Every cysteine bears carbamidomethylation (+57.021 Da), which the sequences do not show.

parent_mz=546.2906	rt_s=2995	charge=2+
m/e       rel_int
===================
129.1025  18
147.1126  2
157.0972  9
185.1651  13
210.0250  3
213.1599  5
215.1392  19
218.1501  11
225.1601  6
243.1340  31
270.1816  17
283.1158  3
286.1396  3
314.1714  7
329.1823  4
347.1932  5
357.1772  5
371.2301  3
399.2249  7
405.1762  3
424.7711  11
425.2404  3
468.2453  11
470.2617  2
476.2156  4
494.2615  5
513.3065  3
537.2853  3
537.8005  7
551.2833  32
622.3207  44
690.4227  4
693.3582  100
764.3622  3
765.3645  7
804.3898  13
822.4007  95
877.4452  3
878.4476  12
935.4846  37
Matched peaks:
693.3582 → y7
822.4007 → y8
622.3207 → y6
935.4846 → y9
551.2833 → y5
243.1340 → int IE
215.1392 → int IE-CO
129.1025 → a2
270.1816 → b3
804.3898 → y8-H2O
185.1651 → int VI-CO
468.2453 → y9++
218.1501 → y2
157.0972 → b2
314.1714 → int IEA
399.2249 → b4
494.2615 → y4
213.1599 → int VI
347.1932 → y3
329.1823 → y3-H2O
371.2301 → a4
537.2853 → precursor-H2O++
405.1762 → int AGFE
470.2617 → b5
147.1126 → y1
Likeliest peptide: GVIEAAGFEAK
Estimated confidence: 99%
PTMs: none; Error: +0.7 ppm; Share of listed intensity explained: 87%; Bonds covered: 9 of 10; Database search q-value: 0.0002; Protein match: Translation initiation factor IF-2 (infB, Q3ZXU3); Residues: 67-77; Observed mass: 1090.567 Da; Order taken from the database: G1-V2

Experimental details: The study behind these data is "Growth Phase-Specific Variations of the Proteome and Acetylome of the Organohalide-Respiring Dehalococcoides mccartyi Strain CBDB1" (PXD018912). The sample is from Dehalococcoides mccartyi CBDB1. The sample: strain: CBDB1; material: cells; medium: carbonate-buffered synthetic medium with acetate, hydrogen and 1,2,3-trichlorobenzene. The protease here was trypsin.